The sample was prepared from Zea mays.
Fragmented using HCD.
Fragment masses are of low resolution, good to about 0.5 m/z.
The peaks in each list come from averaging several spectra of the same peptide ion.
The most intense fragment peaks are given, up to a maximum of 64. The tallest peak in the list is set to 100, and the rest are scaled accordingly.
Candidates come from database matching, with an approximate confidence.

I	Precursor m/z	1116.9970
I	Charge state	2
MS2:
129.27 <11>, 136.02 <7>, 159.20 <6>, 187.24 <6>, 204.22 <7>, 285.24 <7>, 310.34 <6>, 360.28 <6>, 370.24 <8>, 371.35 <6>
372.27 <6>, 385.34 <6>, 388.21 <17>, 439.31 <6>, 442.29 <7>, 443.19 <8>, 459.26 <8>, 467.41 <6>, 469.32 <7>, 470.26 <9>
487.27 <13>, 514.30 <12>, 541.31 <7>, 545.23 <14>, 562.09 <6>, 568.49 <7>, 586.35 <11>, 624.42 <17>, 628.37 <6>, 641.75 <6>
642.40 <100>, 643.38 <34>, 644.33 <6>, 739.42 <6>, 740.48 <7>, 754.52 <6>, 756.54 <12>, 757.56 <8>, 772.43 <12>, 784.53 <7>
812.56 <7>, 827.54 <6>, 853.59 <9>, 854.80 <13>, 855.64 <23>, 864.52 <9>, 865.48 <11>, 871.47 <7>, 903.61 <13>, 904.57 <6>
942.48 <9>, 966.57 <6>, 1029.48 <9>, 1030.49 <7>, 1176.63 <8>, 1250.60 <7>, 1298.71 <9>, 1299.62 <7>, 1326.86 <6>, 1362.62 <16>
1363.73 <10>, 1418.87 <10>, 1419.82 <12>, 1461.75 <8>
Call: DSQGVVWVWM[Oxidation]SDANPPDEGK
Confidence: firm
Calculated mass: 2231.9793 Da
Cleavages seen: 12 of 19
Peaks accounted for: y2 at 204.22; y5 at 545.23; y6 at 642.40; y7 at 756.54; y8 at 827.54; y9 at 942.48; y10 at 1029.48; y12 at 1362.62; y13 at 1461.75; b4 at 388.21; b5 at 487.27; b6 at 586.35; b7 at 772.43; b8 at 871.47; y1-H2O at 129.27; y2-NH3 at 187.24; y6-H2O at 624.42; y7-NH3 at 739.42; b4-H2O at 370.24; b5-H2O at 469.32; b5-NH3 at 470.26; b7-H2O at 754.52; b8-H2O at 853.59; a4 at 360.28; a5 at 459.26; imm W at 159.20; y6 iso1 at 643.38; y7 iso1 at 757.56; y10 iso1 at 1030.49; y12 iso1 at 1363.73